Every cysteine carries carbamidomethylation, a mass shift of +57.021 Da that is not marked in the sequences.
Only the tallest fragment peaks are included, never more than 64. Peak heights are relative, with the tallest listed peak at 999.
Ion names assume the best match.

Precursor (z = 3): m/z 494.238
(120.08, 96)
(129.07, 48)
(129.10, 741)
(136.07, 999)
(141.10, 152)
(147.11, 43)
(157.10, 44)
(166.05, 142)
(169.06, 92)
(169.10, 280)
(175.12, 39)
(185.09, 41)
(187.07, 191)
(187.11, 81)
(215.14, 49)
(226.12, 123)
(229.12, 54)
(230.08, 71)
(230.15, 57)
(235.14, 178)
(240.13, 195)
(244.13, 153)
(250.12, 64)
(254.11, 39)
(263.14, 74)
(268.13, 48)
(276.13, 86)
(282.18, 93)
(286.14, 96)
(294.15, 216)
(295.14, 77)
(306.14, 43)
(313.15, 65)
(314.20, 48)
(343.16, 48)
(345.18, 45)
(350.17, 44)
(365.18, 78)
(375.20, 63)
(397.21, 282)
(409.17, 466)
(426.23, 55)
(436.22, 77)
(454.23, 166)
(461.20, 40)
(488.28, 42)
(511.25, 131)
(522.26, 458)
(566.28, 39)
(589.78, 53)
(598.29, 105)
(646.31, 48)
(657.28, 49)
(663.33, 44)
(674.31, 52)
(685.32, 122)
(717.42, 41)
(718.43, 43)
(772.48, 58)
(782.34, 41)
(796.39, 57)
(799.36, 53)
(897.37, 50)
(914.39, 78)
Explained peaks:
- int. GV-CO, 129.10
- imm. Y, 136.07
- int. PA-CO, 141.10
- int. GV, 157.10
- y(1), 166.05
- b(2)-H2O, 169.06
- int. PA, 169.10
- b(2), 187.07
- int. LD, 229.12
- int. DN, 230.08
- y(2)-CH4SO, 230.15
- int. DK, 244.13
- b(3)-H2O, 268.13
- y(2)-H2O, 276.13
- int. PAL, 282.18
- b(3), 286.14
- y(2), 294.15
- y(5)^2, 343.16
- y(3)-CH4SO, 345.18
- b(4)-H2O, 365.18
- int. PALD, 397.21
- y(3), 409.17
- a(5), 426.23
- b(5)-H2O, 436.22
- b(5), 454.23
- int. PALDN, 511.25
- y(4), 522.26
- y(10)-CH4SO^2, 566.28
- y(10)-NH3^2, 589.78
- y(10)^2, 598.29
- int. PALDNY, 674.31
- y(5), 685.32
- y(6)-NH3, 782.34
- b(8), 796.39
- y(6), 799.36
- y(7)-NH3, 897.37
- y(7), 914.39
Proposed sequence: EGVPALDNYLDKM[+15.9949] [0.99]
Mods: oxidation on M13
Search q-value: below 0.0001
Protein's organism: Caenorhabditis elegans
Residues the ladder does not order: E1-G2, P4-A5

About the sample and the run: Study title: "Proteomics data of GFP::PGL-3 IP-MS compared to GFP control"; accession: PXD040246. The sample analysed here came from Caenorhabditis elegans. Proteins were digested with trypsin. Instrument used: Orbitrap Exploris 480. Fragmentation used: HCD.